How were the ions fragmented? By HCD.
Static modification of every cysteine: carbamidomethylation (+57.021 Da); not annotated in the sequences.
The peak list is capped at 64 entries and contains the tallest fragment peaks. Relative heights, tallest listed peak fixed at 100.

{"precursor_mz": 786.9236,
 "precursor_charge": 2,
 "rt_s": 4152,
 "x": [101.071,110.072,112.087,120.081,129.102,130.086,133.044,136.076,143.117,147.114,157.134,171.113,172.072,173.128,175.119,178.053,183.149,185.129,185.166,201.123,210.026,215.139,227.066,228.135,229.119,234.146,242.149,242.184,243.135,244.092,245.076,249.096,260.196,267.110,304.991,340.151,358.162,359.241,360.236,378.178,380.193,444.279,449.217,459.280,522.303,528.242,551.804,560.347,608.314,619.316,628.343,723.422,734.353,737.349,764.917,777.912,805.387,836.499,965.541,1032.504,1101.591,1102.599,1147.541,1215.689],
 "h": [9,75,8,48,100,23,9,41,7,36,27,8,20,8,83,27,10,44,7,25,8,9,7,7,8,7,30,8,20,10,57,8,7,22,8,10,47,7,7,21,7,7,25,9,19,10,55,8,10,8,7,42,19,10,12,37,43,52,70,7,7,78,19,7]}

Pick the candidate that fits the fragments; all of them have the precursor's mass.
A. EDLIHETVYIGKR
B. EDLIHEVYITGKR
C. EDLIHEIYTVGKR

Option C. Tally of matched b and y ions: 11 for A, 11 for B and 13 for C.

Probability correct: 99%
Peak annotations:
  110.072 immonium H
  112.087 immonium R-NH3
  136.076 immonium Y
  173.128 TV-CO internal
  175.119 y1
  201.123 TV internal
  215.139 EI-CO internal
  227.066 b2-H2O
  229.119 DL internal
  243.135 EI internal
  245.076 b2
  249.096 HE-H2O internal
  267.110 HE internal
  340.151 b3-H2O
  358.162 b3
  360.236 y3
  380.193 IHE internal
  551.804 y9(2+)
  560.347 y5
  608.314 b5
  723.422 y6
  737.349 b6
  777.912 parent-H2O(2+)
  836.499 y7
  965.541 y8
  1102.599 y9
  1215.689 y10